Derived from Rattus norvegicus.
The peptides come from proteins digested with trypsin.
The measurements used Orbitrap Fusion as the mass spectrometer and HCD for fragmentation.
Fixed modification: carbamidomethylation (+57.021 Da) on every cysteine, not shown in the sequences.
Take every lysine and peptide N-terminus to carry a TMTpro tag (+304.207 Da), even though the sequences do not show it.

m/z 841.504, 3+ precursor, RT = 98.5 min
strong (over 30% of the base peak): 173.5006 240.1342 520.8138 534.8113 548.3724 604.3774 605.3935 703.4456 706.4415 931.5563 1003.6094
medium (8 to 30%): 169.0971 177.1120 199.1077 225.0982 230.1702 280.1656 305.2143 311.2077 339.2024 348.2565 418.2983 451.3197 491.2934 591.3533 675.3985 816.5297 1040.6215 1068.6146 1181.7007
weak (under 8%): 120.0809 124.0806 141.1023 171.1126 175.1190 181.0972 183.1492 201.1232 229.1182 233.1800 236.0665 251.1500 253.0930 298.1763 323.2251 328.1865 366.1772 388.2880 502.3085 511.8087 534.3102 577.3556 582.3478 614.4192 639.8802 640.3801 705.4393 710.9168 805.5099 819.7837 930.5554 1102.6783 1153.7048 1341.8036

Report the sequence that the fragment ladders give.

Precursor neutral mass is 2521.490 Da (m/z 841.504, charge state 3+).

y ladder, read from the C-terminal end, beginning with water plus a proton (19.018):
y1 451.3197: +432.3019 = K(+304.21)
y2 548.3724: +97.0527 = P
y3 605.3935: +57.0211 = G
y4 706.4415: +101.0480 = T
y5 805.5099: +99.0684 = V
y7 1003.6094: +198.0995 = a gap that could be P + T
y8 1102.6783: +99.0689 = V
y 1341.8036: +239.1253 = unidentified residues
From the end of the y ladder to the whole peptide (MH+): 1180.69 = unidentified residues

b ladder from the N-terminus, baseline proton = 1.007:
b1 491.2934: +490.2861 = W with the terminal +304.21
b2 604.3774: +113.0840 = L/I
b3 703.4456: +99.0682 = V
b4 816.5297: +113.0841 = L/I
b5 931.5563: +115.0266 = D
b6 1068.6146: +137.0583 = H
b7 1181.7007: +113.0861 = L/I

So far the sequence reads WLVLDHL<gap 239.1253>V<gap 198.0995>VTGPK, with masses in place of the unread parts. Mass does not tell L from I, so L stands for either.

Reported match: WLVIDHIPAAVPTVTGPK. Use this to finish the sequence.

Gap 239.1253 -> PAA (239.127)
Gap 198.0995 -> PT (198.100)
Total: 2521.492 Da calculated, 2521.490 Da from the precursor.

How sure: high
Identified fragments: {"b5": 931.56, "b6++": 534.81, "int PAA": 240.13, "b3": 703.45, "y7": 1003.61, "y3": 605.39, "y2": 548.37, "y4": 706.44, "b2": 604.38, "b7++": 591.35, "b6": 1068.61, "y1": 451.32, "b4": 816.53, "intact tag": 305.21, "int PA": 169.10, "int PAAV": 339.20, "b1": 491.29, "int DH-CO": 225.10, "b9++": 675.40, "b7": 1181.70, "a6": 1040.62, "int PT": 199.11, "int VPT-H2O": 280.17, "y11": 1341.80, "y5": 805.51, "int PT-H2O": 181.10, "y7++": 502.31, "int IDH": 366.18, "int TV": 201.12, "int DH": 253.09, "b10++": 710.92, "int PA-CO": 141.10, "int ID": 229.12, "y16+++": 640.38, "int AV": 171.11, "int VID": 328.19, "int VPT": 298.18, "a7": 1153.70, "b8++": 639.88, "y8": 1102.68, "int HI": 251.15, "b7-H2O++": 582.35}